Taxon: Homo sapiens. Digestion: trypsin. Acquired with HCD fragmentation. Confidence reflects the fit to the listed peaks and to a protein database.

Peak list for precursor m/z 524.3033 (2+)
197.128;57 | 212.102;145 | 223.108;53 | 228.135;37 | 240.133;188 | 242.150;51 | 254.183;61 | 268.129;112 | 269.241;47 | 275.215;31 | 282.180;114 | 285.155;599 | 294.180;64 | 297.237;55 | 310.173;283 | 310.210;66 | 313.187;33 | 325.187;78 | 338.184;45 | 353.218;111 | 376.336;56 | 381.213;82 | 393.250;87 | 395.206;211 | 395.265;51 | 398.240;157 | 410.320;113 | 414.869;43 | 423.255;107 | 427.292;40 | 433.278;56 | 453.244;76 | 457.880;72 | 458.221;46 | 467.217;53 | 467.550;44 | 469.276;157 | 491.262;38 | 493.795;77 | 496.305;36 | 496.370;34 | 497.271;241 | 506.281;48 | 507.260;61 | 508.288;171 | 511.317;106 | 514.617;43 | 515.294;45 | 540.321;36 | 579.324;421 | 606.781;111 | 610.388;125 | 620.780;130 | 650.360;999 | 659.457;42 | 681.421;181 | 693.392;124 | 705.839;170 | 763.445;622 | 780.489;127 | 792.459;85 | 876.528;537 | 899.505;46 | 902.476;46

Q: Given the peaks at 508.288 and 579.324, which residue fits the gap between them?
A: Delta = 71.036; match: alanine (A) (residue mass 71.037).

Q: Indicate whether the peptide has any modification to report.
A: Yes. The peptide carries the following: carbamylation on the N-terminus.

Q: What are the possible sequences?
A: [Carbamyl]-QLLAALGYR
ID confidence: confident, 99%

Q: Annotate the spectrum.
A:
242.150	int(ALG)
268.129	b2-NH3
285.155	b2
313.187	int(AALG)
338.184	y2
381.213	b3-NH3
395.206	y3
398.240	b3
469.276	b4
491.262	y4-NH3
508.288	y4
515.294	precursor-H2O++
579.324	y5
650.360	y6
693.392	b7-NH3
763.445	y7
876.528	y8

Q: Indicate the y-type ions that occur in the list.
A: y2, y3, y4, y5, y6, y7 and y8.

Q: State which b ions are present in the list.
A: b2, b3 and b4.